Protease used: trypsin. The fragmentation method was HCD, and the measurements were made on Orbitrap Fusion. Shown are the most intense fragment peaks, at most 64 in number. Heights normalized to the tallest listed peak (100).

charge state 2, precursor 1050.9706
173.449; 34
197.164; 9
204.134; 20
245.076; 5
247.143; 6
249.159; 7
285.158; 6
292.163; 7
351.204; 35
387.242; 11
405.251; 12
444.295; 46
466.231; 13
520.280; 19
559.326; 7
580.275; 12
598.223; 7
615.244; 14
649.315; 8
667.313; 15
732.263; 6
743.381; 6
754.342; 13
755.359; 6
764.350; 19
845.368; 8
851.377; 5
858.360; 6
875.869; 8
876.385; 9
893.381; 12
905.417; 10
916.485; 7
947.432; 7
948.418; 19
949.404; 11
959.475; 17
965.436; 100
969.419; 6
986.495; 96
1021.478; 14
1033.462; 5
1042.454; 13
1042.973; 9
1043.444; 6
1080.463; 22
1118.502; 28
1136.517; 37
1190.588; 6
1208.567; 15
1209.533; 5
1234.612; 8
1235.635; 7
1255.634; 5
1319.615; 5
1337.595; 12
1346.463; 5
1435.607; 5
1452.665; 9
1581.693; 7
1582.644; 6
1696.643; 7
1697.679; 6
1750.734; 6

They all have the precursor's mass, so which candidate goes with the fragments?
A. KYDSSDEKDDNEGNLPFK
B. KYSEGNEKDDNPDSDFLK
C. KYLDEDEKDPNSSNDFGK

Candidate C, KYLDEDEKDPNSSNDFGK. How many b and y ions match? 1 for A, 1 for B and 22 for C.

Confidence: very high
Fragment assignments:
965.436	y9
1136.517	b9
351.204	y3
1118.502	b9-H2O
1080.463	y10
204.134	y2
520.280	b4
764.350	b6
948.418	y9-NH3
1208.567	y11
667.313	y6
1021.478	b8
754.342	y7
1042.454	precursor-NH3^2+
466.231	y4
580.275	y5
893.381	b7
1337.595	y12
405.251	b3
949.404	b16^2+
387.242	b3-H2O
875.869	b15^2+
649.315	b5
1581.693	y14
292.163	b2
947.432	y9-H2O
969.419	b17-NH3^2+
1750.734	b15
245.076	DE internal
1435.607	y13-NH3